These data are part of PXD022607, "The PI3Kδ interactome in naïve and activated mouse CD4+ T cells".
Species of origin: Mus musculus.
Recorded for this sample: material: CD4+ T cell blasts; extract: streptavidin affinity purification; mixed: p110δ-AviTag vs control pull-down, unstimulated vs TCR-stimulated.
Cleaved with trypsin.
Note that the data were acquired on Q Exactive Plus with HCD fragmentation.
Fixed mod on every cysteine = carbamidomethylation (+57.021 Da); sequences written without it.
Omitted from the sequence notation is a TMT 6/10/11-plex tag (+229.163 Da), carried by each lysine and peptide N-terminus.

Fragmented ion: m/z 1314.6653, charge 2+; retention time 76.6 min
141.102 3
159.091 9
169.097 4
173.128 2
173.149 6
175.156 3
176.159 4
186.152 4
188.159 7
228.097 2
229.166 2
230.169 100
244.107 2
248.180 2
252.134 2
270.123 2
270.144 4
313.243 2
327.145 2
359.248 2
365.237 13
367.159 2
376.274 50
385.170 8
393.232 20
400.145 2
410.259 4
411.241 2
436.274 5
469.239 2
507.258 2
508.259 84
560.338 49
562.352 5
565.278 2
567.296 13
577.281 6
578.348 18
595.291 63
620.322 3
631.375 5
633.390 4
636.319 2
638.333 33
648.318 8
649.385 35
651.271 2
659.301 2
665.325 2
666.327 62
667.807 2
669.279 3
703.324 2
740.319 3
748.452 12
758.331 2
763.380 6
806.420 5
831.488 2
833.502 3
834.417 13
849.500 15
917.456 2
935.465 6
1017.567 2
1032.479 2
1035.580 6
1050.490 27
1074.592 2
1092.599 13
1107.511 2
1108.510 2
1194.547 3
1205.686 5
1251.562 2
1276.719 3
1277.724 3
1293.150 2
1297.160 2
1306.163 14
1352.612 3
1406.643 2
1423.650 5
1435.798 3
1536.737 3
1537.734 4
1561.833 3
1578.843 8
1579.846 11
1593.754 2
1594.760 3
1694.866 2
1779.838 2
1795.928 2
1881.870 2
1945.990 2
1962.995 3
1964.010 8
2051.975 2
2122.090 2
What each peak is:
whole tag: 230.169
b2: 508.259
b3: 595.291
b4: 666.327
y1: 376.274
y2-H2O: 560.338
y3: 649.385
a4: 638.333
b8: 1050.490
b1: 393.232
y2: 578.348
y5: 849.500
precursor-NH3++: 1306.163
y7: 1092.599
a1: 365.237
a3: 567.296
b6: 834.417
y4: 748.452
y13 M+1: 1579.846
immonium W: 159.091
y13: 1578.843
b4-H2O: 648.318
int(PATD): 385.170
b5: 763.380
b7: 935.465
b3-H2O: 577.281
y6: 1035.580
y3-H2O: 631.375
a6: 806.420
y8: 1205.686
b13: 1423.650
int(PAT): 270.144
int(AP): 169.097
b14 M+1: 1537.734
int(AP-CO): 141.102
y9 M+1: 1277.724
y17: 1962.995
b15 M+1: 1594.760
y9: 1276.719
b10: 1194.547
b12: 1352.612
b14: 1536.737
int(PAT-H2O): 252.134
b11: 1251.562
b15: 1593.754
int(GW): 244.107
b9 M+1: 1108.510
b9: 1107.511
y7-H2O: 1074.592
y5-H2O: 831.488
b7-H2O: 917.456
b8-H2O: 1032.479
y6-H2O: 1017.567
b16: 1779.838
y17-NH3: 1945.990
y1-NH3: 359.248
Call: YDSAPATDGSGTALGWTVAW[Oxidation]K
Confidence: fair, 75%